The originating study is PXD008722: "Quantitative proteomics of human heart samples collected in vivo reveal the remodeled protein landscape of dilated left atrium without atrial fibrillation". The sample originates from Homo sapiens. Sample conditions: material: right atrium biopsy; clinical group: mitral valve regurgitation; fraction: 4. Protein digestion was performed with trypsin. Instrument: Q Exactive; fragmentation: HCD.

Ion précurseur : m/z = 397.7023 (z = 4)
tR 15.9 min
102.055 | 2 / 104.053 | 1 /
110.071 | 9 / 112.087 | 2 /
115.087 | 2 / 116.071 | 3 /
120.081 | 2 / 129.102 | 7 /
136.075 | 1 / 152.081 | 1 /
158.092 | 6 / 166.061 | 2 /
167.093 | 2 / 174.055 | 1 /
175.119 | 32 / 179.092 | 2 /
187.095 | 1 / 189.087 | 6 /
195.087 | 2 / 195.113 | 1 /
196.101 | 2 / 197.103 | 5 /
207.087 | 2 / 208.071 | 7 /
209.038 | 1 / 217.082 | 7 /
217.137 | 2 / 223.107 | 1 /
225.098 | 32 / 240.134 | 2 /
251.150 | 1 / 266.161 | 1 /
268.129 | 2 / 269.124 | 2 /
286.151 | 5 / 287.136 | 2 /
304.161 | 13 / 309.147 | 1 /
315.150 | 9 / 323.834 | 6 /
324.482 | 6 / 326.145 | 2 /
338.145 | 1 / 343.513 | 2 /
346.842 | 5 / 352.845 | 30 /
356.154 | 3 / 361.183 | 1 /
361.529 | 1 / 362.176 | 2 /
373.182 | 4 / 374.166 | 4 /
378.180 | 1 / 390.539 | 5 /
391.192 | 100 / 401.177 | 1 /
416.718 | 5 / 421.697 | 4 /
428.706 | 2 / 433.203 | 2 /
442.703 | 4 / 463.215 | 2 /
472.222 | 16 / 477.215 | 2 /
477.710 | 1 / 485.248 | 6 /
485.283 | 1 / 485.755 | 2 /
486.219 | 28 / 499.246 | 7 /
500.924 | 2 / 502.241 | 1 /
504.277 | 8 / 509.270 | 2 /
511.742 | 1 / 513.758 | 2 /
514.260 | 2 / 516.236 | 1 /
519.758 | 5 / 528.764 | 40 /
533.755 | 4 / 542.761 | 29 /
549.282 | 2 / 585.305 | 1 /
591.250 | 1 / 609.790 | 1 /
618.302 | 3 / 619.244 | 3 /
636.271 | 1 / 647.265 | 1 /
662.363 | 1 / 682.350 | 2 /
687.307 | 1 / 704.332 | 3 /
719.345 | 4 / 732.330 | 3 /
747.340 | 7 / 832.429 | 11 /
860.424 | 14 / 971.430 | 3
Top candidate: SHKW[+31.9898]DRELISER
Certainty: 0.90
Error: -0.0 ppm; Share of listed intensity explained: 56%; Source protein: Hemopexin (HPX, P02790); Observed mass: 1586.780 Da; Order taken from the database: D5-R6
Peak assignments: y1 at 175.119, y2 at 304.161, y3 at 391.192, y3^2 at 196.101, y4 at 504.277, y8^2 at 509.270, y9^2 at 618.302, y10^2 at 682.350, y11^3 at 500.924, b2 at 225.098, b6^2 at 421.697, b7 at 971.430, b7^2 at 486.219, b7^3 at 324.482, b8^2 at 542.761, b8^3 at 362.176, y1-NH3 at 158.092, y2-H2O at 286.151, y2-NH3 at 287.136, y3-H2O at 373.182, y3-NH3 at 374.166, y3-H2O^2 at 187.095, y9-NH3^2 at 609.790, b2-H2O at 207.087, b7-H2O^2 at 477.215, b7-NH3^2 at 477.710, b8-H2O^2 at 533.755, a2 at 197.103, int(SE-CO) at 189.087, int(SE) at 217.082, int(HK) at 266.161, int(DRE) at 401.177, int(DREL) at 514.260, int(W[+31.9898]DRE) at 619.244, imm. E at 102.055, imm. H at 110.071, imm. R-NH3 at 112.087